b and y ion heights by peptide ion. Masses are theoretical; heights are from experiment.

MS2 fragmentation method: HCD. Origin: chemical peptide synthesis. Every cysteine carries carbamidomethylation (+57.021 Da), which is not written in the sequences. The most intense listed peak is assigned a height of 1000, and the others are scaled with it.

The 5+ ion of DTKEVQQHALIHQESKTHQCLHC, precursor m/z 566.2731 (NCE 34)
179.048 (1000)(y1+) 215.099 (19)(y3++) 217.082 (105)(b2+) 287.148 (10)(b5++) 316.107 (310)(y2+)
345.177 (34)(b3+) 351.177 (25)(b6++) 359.144 (14)(y5++) 427.673 (56)(y6++) 429.191 (51)(y3+)
467.581 (17)(b12+++) 474.219 (99)(b4+) 476.543 (12)(y11+++) 478.197 (40)(y7++) 483.736 (75)(b8++)
519.254 (140)(b9++) 522.230 (130)(y12+++) 542.245 (37)(y8++) 553.281 (35)(b14+++) 559.924 (17)(y13+++)
573.288 (95)(b5+) 575.796 (96)(b10++) 582.292 (15)(b15+++) 585.761 (99)(y9++) 597.619 (26)(y14+++)
621.298 (101)(y15+++) 632.338 (69)(b11++) 650.282 (81)(y10++) 666.984 (85)(y16+++) 700.868 (25)(b12++)
714.311 (61)(y11++) 782.841 (75)(y12++) 785.380 (25)(y19+++) 829.405 (43)(b7+) 829.418 (43)(b14++)
839.383 (31)(y13++) 854.340 (41)(y6+) 931.443 (30)(y15++) 955.387 (30)(y7+) 1170.514 (10)(y9+)

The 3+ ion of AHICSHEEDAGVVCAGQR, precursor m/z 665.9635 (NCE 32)
175.119 (98)(y1+) 209.103 (940)(b2+) 296.137 (80)(y5++) 303.178 (21)(y2+) 322.187 (186)(b3+)
345.671 (94)(y6++) 353.658 (128)(b6++) 360.199 (170)(y3+) 418.179 (211)(b7++) 431.236 (287)(y4+)
482.218 (31)(b4+) 482.701 (152)(b8++) 540.214 (625)(b9++) 575.733 (307)(b10++) 591.267 (854)(y5+)
604.243 (953)(b11++) 653.778 (193)(b12++) 690.335 (1000)(y6+) 703.312 (59)(b13++) 706.309 (63)(b6+)
714.320 (137)(y13++) 757.836 (67)(y14++) 789.404 (162)(y7+) 835.352 (40)(b7+) 837.852 (176)(y15++)
846.425 (537)(y8+) 894.394 (344)(y16++) 917.462 (286)(y9+) 964.394 (22)(b8+) 1032.489 (201)(y10+)
1079.421 (49)(b9+) 1150.458 (42)(b10+) 1161.532 (185)(y11+) 1207.480 (153)(b11+) 1290.574 (130)(y12+)
1306.548 (61)(b12+)

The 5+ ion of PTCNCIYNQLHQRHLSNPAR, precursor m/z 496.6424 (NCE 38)
175.119 (447)(y1+) 199.108 (139)(b2+) 343.209 (163)(y3+) 359.138 (217)(b3+) 397.717 (55)(y7++)
405.887 (161)(y10+++) 457.252 (107)(y4+) 473.181 (446)(b4+) 475.768 (226)(y8++) 486.268 (58)(y12+++)
524.282 (358)(y13+++) 539.797 (517)(y9++) 544.284 (559)(y5+) 578.636 (570)(y14+++) 608.326 (1000)(y10++)
616.331 (63)(y15+++) 633.212 (346)(b5+) 657.368 (243)(y6+) 664.868 (654)(y11++) 728.898 (511)(y12++)
785.919 (543)(y13++) 794.427 (201)(y7+) 867.451 (190)(y14++)

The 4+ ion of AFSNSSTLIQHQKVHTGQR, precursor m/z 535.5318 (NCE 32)
175.119 (316)(y1+) 219.113 (622)(b2+) 233.130 (239)(y6+++) 461.247 (264)(y4+) 545.797 (540)(y9++)
573.980 (528)(y15+++) 598.306 (504)(y5+) 609.826 (440)(y10++) 611.994 (299)(y16+++) 641.005 (505)(y17+++)
666.368 (1000)(y11++) 697.374 (357)(y6+) 722.910 (513)(y12++) 773.434 (844)(y13++) 816.950 (605)(y14++)
825.469 (203)(y7+) 860.466 (982)(y15++)

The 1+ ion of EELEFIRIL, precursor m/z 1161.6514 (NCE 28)
259.092 (39)(b2+) 372.177 (69)(b3+) 401.287 (103)(y3+) 501.219 (178)(b4+) 514.371 (79)(y4+)
648.288 (255)(b5+) 661.440 (562)(y5+) 761.372 (149)(b6+) 790.482 (45)(y6+) 903.566 (1000)(y7+)
917.473 (665)(b7+) 1030.557 (460)(b8+) 1032.609 (438)(y8+)

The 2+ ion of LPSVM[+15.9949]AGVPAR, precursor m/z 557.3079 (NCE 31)
175.119 (46)(y1+) 211.144 (98)(b2+) 246.156 (4)(y2+) 298.176 (79)(b3+) 343.209 (177)(y3+)
359.189 (54)(y7++) 397.245 (36)(b4+) 408.723 (49)(y8++) 442.277 (27)(y4+) 452.239 (14)(y9++)
499.299 (195)(y5+) 500.766 (1000)(y10++) 544.280 (19)(b5+) 570.336 (245)(y6+) 615.317 (13)(b6+)
672.339 (5)(b7+) 717.371 (246)(y7+) 771.407 (21)(b8+) 816.440 (94)(y8+) 903.472 (284)(y9+)
1000.524 (68)(y10+)

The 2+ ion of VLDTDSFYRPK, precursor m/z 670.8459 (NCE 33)
147.113 (34)(y1+) 213.160 (557)(b2+) 244.166 (225)(y2+) 328.187 (267)(b3+) 355.703 (6)(y5++)
399.219 (47)(y6++) 400.267 (176)(y3+) 429.234 (42)(b4+) 456.732 (37)(y7++) 507.256 (160)(y8++)
544.261 (26)(b5+) 563.330 (267)(y4+) 564.770 (182)(y9++) 621.312 (243)(y10++) 631.293 (9)(b6+)
710.398 (208)(y5+) 778.362 (4)(b7+) 797.430 (608)(y6+) 912.457 (359)(y7+) 1013.505 (407)(y8+)
1097.526 (46)(b9+) 1128.532 (1000)(y9+) 1241.616 (136)(y10+)

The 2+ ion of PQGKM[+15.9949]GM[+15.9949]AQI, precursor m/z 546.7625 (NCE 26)
226.119 (578)(b2+) 260.160 (102)(y2+) 481.215 (1000)(b9++) 498.236 (293)(y9++) 762.327 (95)(b7+)
833.364 (170)(b8+) 867.406 (708)(y8+)

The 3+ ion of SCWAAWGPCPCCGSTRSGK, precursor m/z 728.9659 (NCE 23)
147.113 (13)(y1+) 204.134 (9)(y2+) 248.070 (471)(b2+) 434.149 (155)(b3+) 505.186 (155)(b4+)
555.245 (81)(y10++) 576.224 (194)(b5+) 635.347 (12)(y6+) 683.787 (330)(y12++) 712.297 (1000)(y13++)
762.303 (110)(b6+) 805.337 (784)(y14++) 819.324 (56)(b7+) 840.856 (619)(y15++) 876.374 (619)(y16++)
969.414 (799)(y17++) 1109.483 (41)(y10+)

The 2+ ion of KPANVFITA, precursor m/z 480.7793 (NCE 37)
191.103 (1000)(y2+) 226.155 (57)(b2+) 255.655 (5)(b5++) 297.192 (64)(b3+) 304.187 (13)(y3+)
329.190 (10)(b6++) 411.235 (109)(b4+) 436.255 (21)(b8++) 510.303 (795)(b5+) 657.372 (916)(b6+)
770.456 (371)(b7+) 871.504 (15)(b8+)

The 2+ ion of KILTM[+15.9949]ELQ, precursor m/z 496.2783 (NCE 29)
147.076 (803)(y1+) 242.186 (76)(b2+) 260.160 (99)(y2+) 302.180 (51)(b5++) 355.270 (236)(b3+)
366.702 (263)(b6++) 389.203 (26)(y3+) 423.244 (31)(b7++) 456.318 (86)(b4+) 536.238 (16)(y4+)
603.353 (149)(b5+) 637.286 (23)(y5+) 732.396 (1000)(b6+) 750.370 (10)(y6+) 845.480 (544)(b7+)

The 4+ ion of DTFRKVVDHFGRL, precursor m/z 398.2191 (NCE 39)
132.102 (38)(y1+) 217.082 (45)(b2+) 246.650 (15)(y4++) 288.203 (34)(y2+) 315.180 (287)(y5++)
345.224 (579)(y3+) 372.693 (116)(y6++) 374.211 (28)(b6++) 422.227 (69)(y7++) 423.745 (20)(b7++)
458.598 (63)(y11+++) 471.761 (12)(y8++) 492.293 (1000)(y4+) 520.251 (14)(b4+) 549.788 (12)(b9++)
629.352 (261)(y5+) 648.346 (46)(b5+) 744.379 (116)(y6+) 747.415 (23)(b6+) 843.447 (25)(y7+)
846.483 (39)(b7+)